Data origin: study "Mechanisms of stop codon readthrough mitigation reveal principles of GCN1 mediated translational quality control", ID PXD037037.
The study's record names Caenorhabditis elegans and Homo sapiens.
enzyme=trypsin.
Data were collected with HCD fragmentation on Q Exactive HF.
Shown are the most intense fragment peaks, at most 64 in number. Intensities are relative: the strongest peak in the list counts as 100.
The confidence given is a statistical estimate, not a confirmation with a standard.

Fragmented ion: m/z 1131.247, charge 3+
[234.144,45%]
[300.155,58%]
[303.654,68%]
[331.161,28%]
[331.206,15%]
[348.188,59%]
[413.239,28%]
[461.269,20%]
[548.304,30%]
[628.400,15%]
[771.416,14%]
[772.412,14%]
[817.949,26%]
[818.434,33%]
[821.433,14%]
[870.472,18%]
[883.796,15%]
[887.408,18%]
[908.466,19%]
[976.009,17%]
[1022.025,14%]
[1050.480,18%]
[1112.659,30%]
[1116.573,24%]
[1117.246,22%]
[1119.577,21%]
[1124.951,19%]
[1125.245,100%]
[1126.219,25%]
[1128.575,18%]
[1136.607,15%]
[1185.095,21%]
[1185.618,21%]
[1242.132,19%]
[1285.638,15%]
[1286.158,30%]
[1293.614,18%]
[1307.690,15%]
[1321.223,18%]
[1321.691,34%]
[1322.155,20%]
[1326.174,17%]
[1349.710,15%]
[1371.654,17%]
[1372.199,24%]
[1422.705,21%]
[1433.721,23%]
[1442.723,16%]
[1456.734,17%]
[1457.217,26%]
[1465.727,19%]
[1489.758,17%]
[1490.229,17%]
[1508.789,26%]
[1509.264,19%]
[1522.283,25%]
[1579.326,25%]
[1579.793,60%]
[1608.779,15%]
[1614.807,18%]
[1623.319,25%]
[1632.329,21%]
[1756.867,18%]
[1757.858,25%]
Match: GIEILTDMSRPVELSDRETLLN[Deamidated]SATTSLNSK (fair)
Observed mass: 3390.719 Da
Marked peaks: 234.14 y2, 348.19 y3, 461.27 y4, 548.30 y5, 821.43 y8, 908.47 y9, 818.43 y15^2, 976.01 y18^2, 1433.72 y26^2, 1490.23 y27^2, 300.16 b3, 413.24 b4, 1116.57 b10, 1756.87 b16, 1128.58 b20^2, 1286.16 b23^2, 1321.69 b24^2, 1372.20 b25^2, 1422.71 b26^2, 1579.79 b29^2, 1623.32 b30^2, 331.16 y3-NH3, 1119.58 b20-H2O^2, 1457.22 b27-H2O^2, 1614.81 b30-NH3^2, 1125.25 p-H2O^3, 1757.86 b16 M+1